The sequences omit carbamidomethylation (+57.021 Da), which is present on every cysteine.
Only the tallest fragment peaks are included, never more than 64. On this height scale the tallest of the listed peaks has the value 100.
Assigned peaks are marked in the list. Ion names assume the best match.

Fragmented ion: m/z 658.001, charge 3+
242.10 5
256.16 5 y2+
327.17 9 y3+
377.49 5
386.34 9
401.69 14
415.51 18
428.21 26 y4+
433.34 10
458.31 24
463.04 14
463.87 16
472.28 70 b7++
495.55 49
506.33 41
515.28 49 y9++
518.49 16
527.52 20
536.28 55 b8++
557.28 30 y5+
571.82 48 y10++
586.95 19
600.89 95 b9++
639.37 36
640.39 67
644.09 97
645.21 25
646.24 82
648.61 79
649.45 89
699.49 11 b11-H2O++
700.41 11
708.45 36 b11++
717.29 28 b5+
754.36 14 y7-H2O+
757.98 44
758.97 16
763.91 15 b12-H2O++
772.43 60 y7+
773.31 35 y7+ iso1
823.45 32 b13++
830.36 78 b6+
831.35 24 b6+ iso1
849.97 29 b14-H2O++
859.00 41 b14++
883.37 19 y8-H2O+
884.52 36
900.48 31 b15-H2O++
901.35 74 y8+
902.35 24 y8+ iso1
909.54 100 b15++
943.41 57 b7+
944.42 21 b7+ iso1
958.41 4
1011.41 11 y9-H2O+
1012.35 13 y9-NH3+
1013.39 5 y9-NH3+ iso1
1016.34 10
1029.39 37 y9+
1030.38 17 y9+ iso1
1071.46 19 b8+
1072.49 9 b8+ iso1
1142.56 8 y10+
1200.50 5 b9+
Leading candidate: NR[Label:13C(6)15N(4)]YSWLLQEQSETATK[Label:13C(6)15N(2)] (confidence 99%)
PTMs: a heavy SILAC label on R2 and a heavy SILAC label on K16
Elemental formula: C73[13C]12H132N18[15N]6O29
Explained intensity: 59%
Bond coverage: 10 of 15
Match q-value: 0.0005
From protein: Interferon-induced GTP-binding protein Mx2 (MX2, P20592)
Protein positions: 673-688
Organism: Homo sapiens
Residues whose order the peaks leave open: N1-W5, Q10-S11

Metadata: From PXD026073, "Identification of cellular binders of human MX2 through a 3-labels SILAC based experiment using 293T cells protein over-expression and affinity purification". The sample was sourced from Homo sapiens. The study searches for cellular proteins that bind the interferon-induced antiviral protein MX2 in human 293T cells. Tagged MX2, MX1, the MX2 R11-13A mutant, GFP or GFP fused to the MX2 amino-terminal domain, or empty vector were over-expressed in cells labelled by 3-plex SILAC, affinity purified, pooled and compared by binding protein ratios. Recorded for this sample: strain: 293T; material: cell lysate; extract: streptavidin affinity purification. Cleaved with trypsin. Data were collected on LTQ Orbitrap Velos. MS2 resolution: low (0.5 m/z tolerance).